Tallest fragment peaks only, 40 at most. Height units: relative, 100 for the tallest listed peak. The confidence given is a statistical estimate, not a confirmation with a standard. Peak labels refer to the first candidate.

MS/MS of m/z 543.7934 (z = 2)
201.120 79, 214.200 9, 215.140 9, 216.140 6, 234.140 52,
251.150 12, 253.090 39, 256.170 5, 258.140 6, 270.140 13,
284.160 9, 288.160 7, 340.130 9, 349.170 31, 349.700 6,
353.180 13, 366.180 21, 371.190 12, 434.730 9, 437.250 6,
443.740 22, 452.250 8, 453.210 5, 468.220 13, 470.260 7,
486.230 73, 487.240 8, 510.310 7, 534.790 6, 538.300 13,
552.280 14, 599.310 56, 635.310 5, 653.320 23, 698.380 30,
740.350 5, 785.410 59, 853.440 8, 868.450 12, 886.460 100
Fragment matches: 886.460 (y(8)) | 201.120 (b(2)) | 486.230 (y(4)) | 785.410 (y(7)) | 599.310 (y(5)) | 253.090 (internal HD) | 349.170 (y(3)) | 698.380 (y(6)) | 443.740 (y(8)²⁺) | 468.220 (y(4)-H2O) | 868.450 (y(8)-H2O) | 371.190 (b(4)-H2O) | 251.150 (internal LH) | 284.160 (b(3)-H2O) | 215.140 (internal LT) | 434.730 (y(8)-H2O²⁺) | 853.440 (b(8)) | 470.260 (b(5)-H2O) | 534.790 (precursor-H2O²⁺) | 349.700 (y(6)²⁺) | 437.250 (internal SVLH) | 453.210 (internal LHDS)
Rank 1: SLTSVLHDSK (prob. 0.99)
Calculated monoisotopic mass: 1085.5717 Da
Error: +0.5 ppm
Intensity explained: 73%
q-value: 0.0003
Precursor neutral mass: 1085.572 Da
Peptide ends: one end was not made by the enzyme

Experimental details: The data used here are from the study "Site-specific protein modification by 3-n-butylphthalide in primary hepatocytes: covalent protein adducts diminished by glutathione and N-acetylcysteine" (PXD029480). The biological material was derived from Rattus norvegicus. The enzyme used for digestion was trypsin. Which instrument? Q Exactive HF-X.